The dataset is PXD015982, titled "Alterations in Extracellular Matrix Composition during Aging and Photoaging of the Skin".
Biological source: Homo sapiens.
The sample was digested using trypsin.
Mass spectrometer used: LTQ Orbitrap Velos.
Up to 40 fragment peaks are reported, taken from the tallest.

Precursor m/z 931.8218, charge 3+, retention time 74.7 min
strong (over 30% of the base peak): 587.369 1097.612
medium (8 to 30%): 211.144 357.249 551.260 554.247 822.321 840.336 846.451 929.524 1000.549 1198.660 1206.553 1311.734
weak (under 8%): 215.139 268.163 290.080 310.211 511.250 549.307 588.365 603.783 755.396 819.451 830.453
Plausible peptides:
  EC(+57.02)PSHTQPLGVYLLTPAVQDLWLR (90%)
PTMs: carbamidomethylation on C2
Formula: C127H197N33O36S
Precursor error: +4.1 ppm
Matched intensity: 82%
Bond coverage: 11 of 23
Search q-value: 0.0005
Precursor neutral mass: 2792.444 Da
Specificity: one end was not made by the enzyme
Order not shown by the fragments: E1-C2, P3-Q7, P8-G10, Y12-L13, Q19-D20, L21-R24
Fragment matches: 1097.612: y9, 587.369: y4, 1206.553: b11, 1198.660: y10, 840.336: b7, 822.321: b7-H2O, 551.260: int(PSHTQ), 554.247: b10++, 1311.734: y11, 211.144: int(PL), 1000.549: y8, 929.524: y7, 511.250: int(PAVQD), 830.453: y6, 549.307: y9++, 603.783: b11++, 290.080: b2, 268.163: int(PLG), 215.139: int(LT)